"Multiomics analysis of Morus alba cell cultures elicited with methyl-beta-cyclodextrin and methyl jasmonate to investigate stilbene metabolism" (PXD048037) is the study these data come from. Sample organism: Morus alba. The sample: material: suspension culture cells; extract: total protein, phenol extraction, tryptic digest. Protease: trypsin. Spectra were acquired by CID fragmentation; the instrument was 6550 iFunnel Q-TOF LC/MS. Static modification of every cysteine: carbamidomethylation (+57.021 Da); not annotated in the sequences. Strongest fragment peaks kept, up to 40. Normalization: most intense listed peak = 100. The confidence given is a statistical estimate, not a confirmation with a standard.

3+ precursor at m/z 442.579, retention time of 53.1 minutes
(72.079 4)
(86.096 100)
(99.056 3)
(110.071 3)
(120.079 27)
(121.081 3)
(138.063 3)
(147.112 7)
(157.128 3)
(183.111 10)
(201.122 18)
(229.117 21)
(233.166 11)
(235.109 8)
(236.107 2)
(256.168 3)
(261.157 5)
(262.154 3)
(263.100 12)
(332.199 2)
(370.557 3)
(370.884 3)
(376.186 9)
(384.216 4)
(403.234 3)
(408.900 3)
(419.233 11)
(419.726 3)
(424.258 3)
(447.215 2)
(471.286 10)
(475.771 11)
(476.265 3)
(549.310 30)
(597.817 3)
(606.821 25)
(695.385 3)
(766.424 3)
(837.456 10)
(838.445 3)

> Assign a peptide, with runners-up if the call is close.
- LDFLAASHPNLK, 99%

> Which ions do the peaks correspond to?
imm(L/I) (86.096), y10 2+ (549.310), imm(F) (120.079), y11 2+ (606.821), b2 (229.117), a2 (201.122), DF internal (263.100), y9 2+ (475.771), FL-CO internal (233.166), y8 2+ (419.233), y8 (837.456), y4 (471.286), b3 (376.186), DF-CO internal (235.109), y1 (147.112), FL internal (261.157), FLAA internal (403.234), y11-H2O 2+ (597.817), y6 (695.385), y7 (766.424), imm(H) (110.071)